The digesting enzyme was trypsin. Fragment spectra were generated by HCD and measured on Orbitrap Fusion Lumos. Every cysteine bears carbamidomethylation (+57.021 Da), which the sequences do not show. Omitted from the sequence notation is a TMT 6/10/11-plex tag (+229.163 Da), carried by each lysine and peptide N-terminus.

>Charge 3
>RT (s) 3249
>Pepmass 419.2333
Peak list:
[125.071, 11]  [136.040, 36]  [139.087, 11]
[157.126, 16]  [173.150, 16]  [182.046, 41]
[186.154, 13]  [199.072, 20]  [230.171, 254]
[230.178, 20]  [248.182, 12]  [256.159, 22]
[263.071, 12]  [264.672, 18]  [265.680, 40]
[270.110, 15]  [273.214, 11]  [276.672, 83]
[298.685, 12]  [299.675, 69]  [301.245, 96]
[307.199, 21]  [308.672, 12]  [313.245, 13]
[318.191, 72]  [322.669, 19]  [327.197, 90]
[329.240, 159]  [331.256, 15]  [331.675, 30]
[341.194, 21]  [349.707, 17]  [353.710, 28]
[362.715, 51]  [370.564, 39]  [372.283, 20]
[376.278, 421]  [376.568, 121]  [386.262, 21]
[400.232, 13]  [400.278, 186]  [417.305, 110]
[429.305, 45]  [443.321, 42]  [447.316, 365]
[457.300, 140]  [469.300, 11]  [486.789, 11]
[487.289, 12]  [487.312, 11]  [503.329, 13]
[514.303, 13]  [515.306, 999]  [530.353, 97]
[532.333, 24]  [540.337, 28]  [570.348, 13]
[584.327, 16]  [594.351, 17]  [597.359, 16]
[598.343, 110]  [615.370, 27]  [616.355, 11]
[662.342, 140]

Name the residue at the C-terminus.
Residue: lysine (K).

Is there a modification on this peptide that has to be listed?
Yes, the peptide has oxidation on M4 and oxidation on M5.

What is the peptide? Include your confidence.
VADM(+15.99)M(+15.99)AK (99%)

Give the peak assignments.
230.171,whole tag
263.071,DM(+15.99) internal
301.245,a1
329.240,b1
372.283,a2
376.278,y1
400.278,b2
429.305,y2-18
447.316,y2
487.312,a3
515.306,b3
530.353,y3-64
594.351,y3
598.343,b4-64
662.342,b4

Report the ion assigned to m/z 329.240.
The ion b1 gives the peak at m/z 329.240; it corresponds to the first residue (V), charge 1+.